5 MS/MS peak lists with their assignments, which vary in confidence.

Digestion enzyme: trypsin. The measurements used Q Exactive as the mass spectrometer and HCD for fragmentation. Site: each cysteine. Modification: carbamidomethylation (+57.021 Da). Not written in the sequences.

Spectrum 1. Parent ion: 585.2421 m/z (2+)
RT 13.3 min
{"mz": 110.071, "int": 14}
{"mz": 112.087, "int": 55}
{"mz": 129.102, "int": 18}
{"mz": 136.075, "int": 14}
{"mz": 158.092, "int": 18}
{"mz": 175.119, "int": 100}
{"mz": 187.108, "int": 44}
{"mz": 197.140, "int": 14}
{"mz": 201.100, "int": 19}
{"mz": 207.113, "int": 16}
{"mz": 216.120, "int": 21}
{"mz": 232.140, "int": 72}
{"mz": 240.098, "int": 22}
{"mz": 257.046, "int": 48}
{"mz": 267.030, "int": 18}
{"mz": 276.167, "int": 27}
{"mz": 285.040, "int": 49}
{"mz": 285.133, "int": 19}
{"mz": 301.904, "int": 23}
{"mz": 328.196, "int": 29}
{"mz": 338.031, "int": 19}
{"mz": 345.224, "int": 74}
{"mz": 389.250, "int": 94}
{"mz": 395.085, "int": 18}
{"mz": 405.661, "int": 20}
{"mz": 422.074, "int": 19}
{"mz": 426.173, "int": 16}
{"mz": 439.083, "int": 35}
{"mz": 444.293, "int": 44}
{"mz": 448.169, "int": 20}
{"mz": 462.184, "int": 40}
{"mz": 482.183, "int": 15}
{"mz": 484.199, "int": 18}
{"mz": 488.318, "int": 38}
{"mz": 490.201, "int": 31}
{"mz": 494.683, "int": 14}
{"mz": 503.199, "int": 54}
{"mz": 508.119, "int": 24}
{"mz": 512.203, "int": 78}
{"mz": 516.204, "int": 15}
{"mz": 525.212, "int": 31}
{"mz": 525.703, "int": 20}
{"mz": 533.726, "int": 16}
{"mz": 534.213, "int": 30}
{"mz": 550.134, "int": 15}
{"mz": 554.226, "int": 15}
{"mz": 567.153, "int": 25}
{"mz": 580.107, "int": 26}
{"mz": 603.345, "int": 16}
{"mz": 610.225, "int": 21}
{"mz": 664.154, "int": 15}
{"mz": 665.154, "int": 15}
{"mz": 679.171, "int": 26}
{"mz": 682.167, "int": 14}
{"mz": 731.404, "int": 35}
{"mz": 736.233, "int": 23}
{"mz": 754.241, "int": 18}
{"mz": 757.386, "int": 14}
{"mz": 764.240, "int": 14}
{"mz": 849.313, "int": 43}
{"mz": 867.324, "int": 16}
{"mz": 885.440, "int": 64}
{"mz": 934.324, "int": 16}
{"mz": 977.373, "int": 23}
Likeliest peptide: EQQQDVITR with an iron(III) ion in place of three protons (+52.911 Da) (unlocalised) (prob. 0.90)
Measured neutral mass: 1168.470 Da
Fragment annotation:
ion	m/z
y1	175.12
y3	389.25
immonium R-NH3	112.09
y4	488.32
b3	439.08
y6	731.40
y2	276.17
y1-NH3	158.09
y5	603.35
b5-H2O	664.15
b5	682.17

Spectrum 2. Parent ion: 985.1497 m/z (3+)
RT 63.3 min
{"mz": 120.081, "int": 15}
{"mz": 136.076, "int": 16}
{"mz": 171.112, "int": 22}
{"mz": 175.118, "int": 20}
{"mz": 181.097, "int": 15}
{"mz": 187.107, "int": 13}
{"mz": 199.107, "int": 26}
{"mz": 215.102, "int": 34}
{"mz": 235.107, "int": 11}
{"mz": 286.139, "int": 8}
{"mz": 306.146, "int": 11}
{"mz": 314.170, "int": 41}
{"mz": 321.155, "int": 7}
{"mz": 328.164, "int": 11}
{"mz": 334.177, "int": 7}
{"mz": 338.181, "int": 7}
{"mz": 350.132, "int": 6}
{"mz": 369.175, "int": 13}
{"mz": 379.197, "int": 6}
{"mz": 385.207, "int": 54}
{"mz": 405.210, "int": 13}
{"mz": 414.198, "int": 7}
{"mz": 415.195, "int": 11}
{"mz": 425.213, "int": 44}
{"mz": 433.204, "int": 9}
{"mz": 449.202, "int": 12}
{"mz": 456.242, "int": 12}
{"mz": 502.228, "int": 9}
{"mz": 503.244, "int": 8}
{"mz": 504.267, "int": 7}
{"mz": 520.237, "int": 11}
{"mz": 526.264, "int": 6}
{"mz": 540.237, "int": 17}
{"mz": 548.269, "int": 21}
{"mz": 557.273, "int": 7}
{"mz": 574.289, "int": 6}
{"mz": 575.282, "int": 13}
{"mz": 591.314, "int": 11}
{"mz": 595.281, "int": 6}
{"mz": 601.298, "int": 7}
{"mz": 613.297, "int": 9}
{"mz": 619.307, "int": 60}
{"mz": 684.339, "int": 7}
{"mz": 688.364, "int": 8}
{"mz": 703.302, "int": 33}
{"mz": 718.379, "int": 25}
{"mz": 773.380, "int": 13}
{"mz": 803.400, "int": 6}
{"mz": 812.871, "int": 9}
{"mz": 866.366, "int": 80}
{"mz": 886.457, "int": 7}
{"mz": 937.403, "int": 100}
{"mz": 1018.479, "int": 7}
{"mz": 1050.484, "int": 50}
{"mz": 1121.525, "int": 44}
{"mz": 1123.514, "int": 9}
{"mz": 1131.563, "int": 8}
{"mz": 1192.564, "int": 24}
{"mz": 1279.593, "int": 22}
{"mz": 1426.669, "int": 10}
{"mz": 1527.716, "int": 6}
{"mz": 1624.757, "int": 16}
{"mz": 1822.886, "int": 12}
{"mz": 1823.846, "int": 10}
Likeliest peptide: DVVAYAVQN(+0.98)GIPTPTFSAAIAYYDSYR (prob. 0.85)
Theoretical neutral mass: 2952.4182 Da
Precursor mass error: +3.1 ppm
Explained intensity: 81%
Measured neutral mass: 2952.427 Da
Fragment annotation:
ion	m/z
y7	937.40
y6	866.37
b6	619.31
b4	385.21
y8	1050.48
y3	425.21
y9	1121.53
b3	314.17
b2	215.10
y5	703.30
int(PT)	199.11
b7	718.38
y10	1192.56
y11	1279.59
int(VA)	171.11
b5	548.27
y1	175.12
y4	540.24
immonium Y	136.08
y14	1624.76
int(PT-H2O)	181.10
immonium F	120.08
int(PTFSAA)	575.28
a2	187.11
int(VAYA)	405.21
a6	591.31
int(AYA)	306.15
int(AY)	235.11
y12	1426.67
int(PTFS)	433.20
int(N(+0.98)GI)	286.14
b11	1131.56
b10	1018.48
y2	338.18
y2-NH3	321.16
int(VAY)	334.18
b6-H2O	601.30
int(AVQN(+0.98))	414.20
y13	1527.72

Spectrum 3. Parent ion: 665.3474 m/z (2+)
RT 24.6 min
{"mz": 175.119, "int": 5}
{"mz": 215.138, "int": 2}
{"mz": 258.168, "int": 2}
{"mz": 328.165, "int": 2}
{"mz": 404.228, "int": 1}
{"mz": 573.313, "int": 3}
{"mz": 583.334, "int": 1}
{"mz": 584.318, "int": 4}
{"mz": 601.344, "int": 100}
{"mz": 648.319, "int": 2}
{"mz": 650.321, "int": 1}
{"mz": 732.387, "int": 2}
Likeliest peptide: LEQNITELQNK (prob. 0.60)
Measured neutral mass: 1328.680 Da
Fragment annotation:
ion	m/z
y6	732.39
a2	215.14

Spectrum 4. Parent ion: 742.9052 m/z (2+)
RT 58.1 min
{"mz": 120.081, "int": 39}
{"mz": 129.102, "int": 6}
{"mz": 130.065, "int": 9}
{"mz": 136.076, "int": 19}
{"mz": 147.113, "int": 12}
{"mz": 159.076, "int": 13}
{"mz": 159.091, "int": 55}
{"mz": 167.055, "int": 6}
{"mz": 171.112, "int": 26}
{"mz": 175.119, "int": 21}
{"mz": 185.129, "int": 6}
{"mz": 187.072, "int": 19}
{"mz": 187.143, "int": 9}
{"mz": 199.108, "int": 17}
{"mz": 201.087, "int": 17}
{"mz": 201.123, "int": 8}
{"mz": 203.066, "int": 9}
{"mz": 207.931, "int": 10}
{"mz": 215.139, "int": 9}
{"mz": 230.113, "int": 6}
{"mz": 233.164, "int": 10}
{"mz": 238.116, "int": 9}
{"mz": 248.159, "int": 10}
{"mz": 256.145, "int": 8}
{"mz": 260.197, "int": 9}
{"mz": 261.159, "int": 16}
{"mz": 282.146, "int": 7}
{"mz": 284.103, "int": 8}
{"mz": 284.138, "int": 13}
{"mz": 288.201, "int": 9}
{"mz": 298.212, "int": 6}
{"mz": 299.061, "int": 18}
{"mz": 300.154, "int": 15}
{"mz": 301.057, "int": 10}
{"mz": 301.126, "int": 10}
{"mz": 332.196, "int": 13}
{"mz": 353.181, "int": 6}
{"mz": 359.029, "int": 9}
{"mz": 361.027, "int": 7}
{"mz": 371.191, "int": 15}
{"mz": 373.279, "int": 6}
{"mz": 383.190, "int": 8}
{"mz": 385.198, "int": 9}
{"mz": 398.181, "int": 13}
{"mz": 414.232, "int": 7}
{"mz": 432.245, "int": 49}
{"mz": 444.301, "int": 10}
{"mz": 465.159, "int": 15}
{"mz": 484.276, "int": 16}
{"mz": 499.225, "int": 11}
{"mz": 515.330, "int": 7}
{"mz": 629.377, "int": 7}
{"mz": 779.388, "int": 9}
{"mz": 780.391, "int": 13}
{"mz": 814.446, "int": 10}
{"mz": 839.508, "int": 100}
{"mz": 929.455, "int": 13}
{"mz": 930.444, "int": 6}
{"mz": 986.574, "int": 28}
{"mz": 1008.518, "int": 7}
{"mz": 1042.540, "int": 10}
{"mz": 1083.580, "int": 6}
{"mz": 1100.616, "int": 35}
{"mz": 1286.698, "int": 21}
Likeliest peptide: TPWNFPINQIVR (prob. 0.99)
Theoretical neutral mass: 1483.7936 Da
Precursor mass error: +1.5 ppm
Explained intensity: 41%
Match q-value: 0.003
Measured neutral mass: 1483.796 Da
Fragment annotation:
ion	m/z
y7	839.51
immonium W	159.09
immonium F	120.08
y9	1100.62
y8	986.57
a2	171.11
y1	175.12
y10	1286.70
b2	199.11
int(PWN)	398.18
b4	499.23
y5	629.38
y4	515.33
y9-NH3	1083.58

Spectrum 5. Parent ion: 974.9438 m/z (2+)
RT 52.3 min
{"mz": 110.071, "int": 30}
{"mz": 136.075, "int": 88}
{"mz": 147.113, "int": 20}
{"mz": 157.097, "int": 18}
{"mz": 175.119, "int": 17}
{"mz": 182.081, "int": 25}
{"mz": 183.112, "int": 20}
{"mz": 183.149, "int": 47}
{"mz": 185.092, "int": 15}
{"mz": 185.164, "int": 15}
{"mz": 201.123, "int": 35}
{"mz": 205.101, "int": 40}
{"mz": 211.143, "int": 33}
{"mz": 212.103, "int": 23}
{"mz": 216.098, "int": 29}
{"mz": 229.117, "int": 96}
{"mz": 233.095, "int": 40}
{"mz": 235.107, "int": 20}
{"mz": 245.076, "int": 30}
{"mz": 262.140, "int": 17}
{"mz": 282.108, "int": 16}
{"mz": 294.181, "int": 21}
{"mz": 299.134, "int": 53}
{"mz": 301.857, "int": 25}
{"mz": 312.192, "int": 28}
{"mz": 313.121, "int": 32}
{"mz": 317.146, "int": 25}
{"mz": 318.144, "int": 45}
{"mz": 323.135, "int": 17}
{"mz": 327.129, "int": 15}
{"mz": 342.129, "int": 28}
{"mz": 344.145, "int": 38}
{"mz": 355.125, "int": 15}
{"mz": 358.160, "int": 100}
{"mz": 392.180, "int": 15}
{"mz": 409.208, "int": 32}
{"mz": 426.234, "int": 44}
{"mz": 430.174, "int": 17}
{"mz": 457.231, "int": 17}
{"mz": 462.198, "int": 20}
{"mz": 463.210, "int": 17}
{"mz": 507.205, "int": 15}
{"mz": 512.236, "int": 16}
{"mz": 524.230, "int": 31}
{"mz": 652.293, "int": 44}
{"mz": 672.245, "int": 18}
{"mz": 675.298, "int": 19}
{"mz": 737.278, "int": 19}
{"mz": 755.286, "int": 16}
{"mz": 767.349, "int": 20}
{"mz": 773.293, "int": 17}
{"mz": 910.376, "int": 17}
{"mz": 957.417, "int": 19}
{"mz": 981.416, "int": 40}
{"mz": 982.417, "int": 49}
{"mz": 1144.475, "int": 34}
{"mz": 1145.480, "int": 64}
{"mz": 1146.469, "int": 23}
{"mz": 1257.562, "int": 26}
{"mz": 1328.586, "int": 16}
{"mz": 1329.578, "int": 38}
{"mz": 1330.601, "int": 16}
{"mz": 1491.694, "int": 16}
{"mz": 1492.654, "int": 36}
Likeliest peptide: LDEVYALYAEEGADFDK as its M+1 isotope (prob. 0.99)
Theoretical neutral mass: 1946.8786 Da
Explained intensity: 44%
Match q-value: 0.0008
Measured neutral mass: 1947.873 Da (M+1 peak)
Fragment annotation:
ion	m/z
b3	358.16
b2	229.12
immonium Y	136.08
y10+i	1145.48
y9+i	982.42
y6	652.29
y9	981.42
y12+i	1329.58
int(DEV)	344.15
a2	201.12
y10	1144.48
y3	409.21
y4	524.23
y11	1257.56
y1	147.11
y2	262.14
b4	457.23
y8	910.38
y12	1328.59
y3-NH3	392.18
y4-NH3	507.21